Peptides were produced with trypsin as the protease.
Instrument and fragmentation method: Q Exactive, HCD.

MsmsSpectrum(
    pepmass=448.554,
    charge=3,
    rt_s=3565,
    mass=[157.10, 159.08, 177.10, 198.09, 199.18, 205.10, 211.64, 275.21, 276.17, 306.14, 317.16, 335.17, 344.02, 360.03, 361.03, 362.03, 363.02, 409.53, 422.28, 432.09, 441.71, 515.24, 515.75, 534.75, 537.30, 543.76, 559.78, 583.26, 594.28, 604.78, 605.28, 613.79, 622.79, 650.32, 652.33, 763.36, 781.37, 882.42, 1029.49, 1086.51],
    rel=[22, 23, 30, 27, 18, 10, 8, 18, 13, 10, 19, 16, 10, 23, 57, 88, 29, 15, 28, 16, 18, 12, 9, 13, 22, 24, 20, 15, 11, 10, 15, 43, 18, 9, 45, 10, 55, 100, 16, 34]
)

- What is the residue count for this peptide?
  The peptide is 12 residues long.

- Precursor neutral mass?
  Subtract 1.00728 from the m/z and multiply the result by 3: 1342.640 Da.

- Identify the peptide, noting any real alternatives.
  1) VGTGFTEDDFKK (99%)

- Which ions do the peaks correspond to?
  275.21 [y2+], 422.28 [y3+], 211.64 [y3++], 537.30 [y4+], 652.33 [y5+], 781.37 [y6+], 882.42 [y7+], 441.71 [y7++], 1029.49 [y8+], 1086.51 [y9+], 543.76 [y9++], 594.28 [y10++], 622.79 [y11++], 157.10 [b2+], 763.36 [y6-H2O+], 534.75 [y9-H2O++], 613.79 [y11-H2O++], 159.08 [internal-GT], 177.10 [internal-GF-CO], 205.10 [internal-GF], 276.17 [internal-FK], 306.14 [internal-TGF]

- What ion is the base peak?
  Peak at m/z 882.42, assigned y7+: the last 7 residues (TEDDFKK), charge 1+.

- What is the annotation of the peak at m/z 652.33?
  The ion y5+ gives the peak at m/z 652.33; it corresponds to the last 5 residues (DDFKK), charge 1+.

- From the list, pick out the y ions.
  y2, y3, y4, y5, y6, y7, y8, y9, y10 and y11.

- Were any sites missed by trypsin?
  The count is 1, after K11.